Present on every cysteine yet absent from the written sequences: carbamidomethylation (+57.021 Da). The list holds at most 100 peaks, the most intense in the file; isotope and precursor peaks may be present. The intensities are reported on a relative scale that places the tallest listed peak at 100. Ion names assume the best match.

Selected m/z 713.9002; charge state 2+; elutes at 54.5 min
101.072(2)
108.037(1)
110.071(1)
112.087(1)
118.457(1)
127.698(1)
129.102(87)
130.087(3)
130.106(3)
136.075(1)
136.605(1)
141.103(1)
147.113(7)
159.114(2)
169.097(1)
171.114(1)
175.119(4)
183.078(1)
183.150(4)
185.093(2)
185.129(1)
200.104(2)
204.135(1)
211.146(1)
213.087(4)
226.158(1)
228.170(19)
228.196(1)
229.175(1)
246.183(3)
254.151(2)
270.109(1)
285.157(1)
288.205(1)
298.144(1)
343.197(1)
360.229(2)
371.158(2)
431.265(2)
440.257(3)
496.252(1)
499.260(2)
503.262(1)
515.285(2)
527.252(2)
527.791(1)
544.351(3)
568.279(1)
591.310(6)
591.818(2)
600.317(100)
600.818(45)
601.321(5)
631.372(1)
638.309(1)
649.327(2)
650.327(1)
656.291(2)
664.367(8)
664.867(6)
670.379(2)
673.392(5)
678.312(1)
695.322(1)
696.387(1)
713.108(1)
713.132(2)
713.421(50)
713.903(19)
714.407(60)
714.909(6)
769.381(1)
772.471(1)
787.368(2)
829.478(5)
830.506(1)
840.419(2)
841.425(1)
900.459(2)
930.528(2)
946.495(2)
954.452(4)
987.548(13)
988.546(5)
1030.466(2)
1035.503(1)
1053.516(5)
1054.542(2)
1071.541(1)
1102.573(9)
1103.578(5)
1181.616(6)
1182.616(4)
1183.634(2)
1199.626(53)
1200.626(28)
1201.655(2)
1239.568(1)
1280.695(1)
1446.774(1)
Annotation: 147.113: y1; 246.183: y2; 360.229: y3; 431.265: y4; 544.351: y5; 673.392: y6; 772.471: y7; 829.478: y8; 930.528: y9; 987.548: y10; 1102.573: y11; 1199.626: y12; 600.317: y12++; 664.367: y13++; 228.170: b2; 440.257: b4; 1181.616: b12; 591.310: b12++; 1280.695: b13; 129.102: y1-H2O; 130.087: y1-NH3; 343.197: y3-NH3; 211.146: b2-NH3; 638.309: b7-NH3; 713.903: precursor++; 185.093: int PD-CO; 185.129: int LA; 213.087: int PD; 226.158: int KP; 270.109: int PDG; 285.157: int ANV; 371.158: int PDGT; 130.106: y1-H2O 13C; 229.175: b2 13C; 600.818: y12++ 13C; 601.321: y12++ 13C2; 664.867: y13++ 13C; 988.546: y10 13C; 1103.578: y11 13C; 1182.616: b12 13C; 1200.626: y12 13C
Rank 1: VKPDGTGVELANVK - secure, 99%
Theoretical neutral mass: 1425.7827 Da
Error: +2.2 ppm
Backbone bonds with an ion: 13 of 13
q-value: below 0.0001
Observed mass: 1425.786 Da
Residues whose order the peaks leave open: none

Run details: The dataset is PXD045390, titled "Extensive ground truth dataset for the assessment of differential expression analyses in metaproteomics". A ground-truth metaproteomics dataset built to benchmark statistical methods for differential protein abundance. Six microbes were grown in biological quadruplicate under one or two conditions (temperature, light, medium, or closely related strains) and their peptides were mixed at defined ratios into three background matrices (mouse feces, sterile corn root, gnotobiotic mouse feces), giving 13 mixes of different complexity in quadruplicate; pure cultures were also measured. Protein cleavage by trypsin. Note that the data were acquired on Orbitrap Exploris 480 with HCD fragmentation.